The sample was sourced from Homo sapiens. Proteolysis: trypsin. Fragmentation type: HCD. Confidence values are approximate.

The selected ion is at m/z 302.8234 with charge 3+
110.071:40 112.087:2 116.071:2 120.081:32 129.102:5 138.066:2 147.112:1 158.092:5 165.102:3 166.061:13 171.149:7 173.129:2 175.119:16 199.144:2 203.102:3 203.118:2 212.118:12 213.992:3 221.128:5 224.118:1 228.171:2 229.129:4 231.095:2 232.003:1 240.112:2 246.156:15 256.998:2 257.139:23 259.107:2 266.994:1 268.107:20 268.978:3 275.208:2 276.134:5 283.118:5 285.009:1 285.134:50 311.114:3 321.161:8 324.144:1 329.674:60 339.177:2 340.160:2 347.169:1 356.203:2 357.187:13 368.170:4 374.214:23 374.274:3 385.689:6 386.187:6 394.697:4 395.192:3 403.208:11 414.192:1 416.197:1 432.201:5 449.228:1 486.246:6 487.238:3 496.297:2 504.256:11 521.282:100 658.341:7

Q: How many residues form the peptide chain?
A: Its length is 7 residues.

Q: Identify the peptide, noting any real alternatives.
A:
#1 TFHFQAR - near certain, 99%

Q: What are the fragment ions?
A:
* 110.071 = immonium H
* 112.087 = immonium R-NH3
* 120.081 = immonium F
* 158.092 = y1-NH3
* 175.119 = y1
* 221.128 = a2
* 229.129 = y2-NH3
* 246.156 = y2
* 257.139 = internal-FH-CO
* 276.134 = internal-FQ
* 285.134 = internal-FH
* 321.161 = y5-NH3++
* 329.674 = y5++
* 347.169 = internal-FQA
* 356.203 = y3-H2O
* 357.187 = y3-NH3
* 368.170 = b3-H2O
* 374.214 = y3
* 394.697 = y6-NH3++
* 403.208 = y6++
* 432.201 = internal-FHF
* 504.256 = y4-NH3
* 521.282 = y4
* 658.341 = y5

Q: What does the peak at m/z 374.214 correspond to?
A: You are looking at y3 at m/z 374.214, which corresponds to the last 3 residues (QAR), charge 1+.

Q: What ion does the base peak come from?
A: m/z 521.282, ion y4, the last 4 residues (FQAR), charge 1+.